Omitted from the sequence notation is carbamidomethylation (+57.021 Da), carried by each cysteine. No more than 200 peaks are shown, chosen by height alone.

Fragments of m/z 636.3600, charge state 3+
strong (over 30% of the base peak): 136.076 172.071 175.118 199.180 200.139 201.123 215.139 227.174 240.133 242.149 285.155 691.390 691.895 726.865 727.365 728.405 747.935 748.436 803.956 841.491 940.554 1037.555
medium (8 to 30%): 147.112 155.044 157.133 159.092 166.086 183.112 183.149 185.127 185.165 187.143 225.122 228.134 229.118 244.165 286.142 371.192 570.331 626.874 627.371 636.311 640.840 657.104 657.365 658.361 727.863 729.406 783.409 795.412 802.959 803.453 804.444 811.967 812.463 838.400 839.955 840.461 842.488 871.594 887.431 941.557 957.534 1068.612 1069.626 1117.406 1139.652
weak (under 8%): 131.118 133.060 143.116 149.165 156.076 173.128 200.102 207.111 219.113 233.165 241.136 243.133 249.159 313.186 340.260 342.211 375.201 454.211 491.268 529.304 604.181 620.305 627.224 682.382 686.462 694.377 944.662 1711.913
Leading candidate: GNLQLELAQVLAQERPK
Chance of being right: 99%
Modifications: none; Monoisotopic mass: 1906.0636 Da; Precursor mass error: -2.8 ppm; Share of listed intensity explained: 45%; Bonds covered: 14 of 16; Residues the ladder does not order: G1-N2, E14-R15
Identified fragments: 147.112 (y1), 155.044 (b2-NH3), 172.071 (b2), 244.165 (y2), 285.155 (b3), 313.186 (int(LAQ)), 371.192 (int(QLE)), 529.304 (y4), 570.331 (y10^2), 626.874 (y11^2), 627.371 (y11^2 iso1), 657.365 (y5), 682.382 (y12-H2O^2), 691.390 (y12^2), 691.895 (y12^2 iso1), 728.405 (y6), 729.406 (y6 iso1), 747.935 (y13^2), 748.436 (y13^2 iso1), 802.959 (y14-H2O^2), 803.453 (y14-NH3^2), 803.956 (y14-NH3^2 iso1), 811.967 (y14^2), 812.463 (y14^2 iso1), 841.491 (y7), 842.488 (y7 iso1), 940.554 (y8), 941.557 (y8 iso1), 1068.612 (y9), 1139.652 (y10)

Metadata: The biological source of the sample is Homo sapiens. The sample: material: cultured cells; medium: RPMI 1640 with 10% fetal calf serum. Fragmentation = HCD.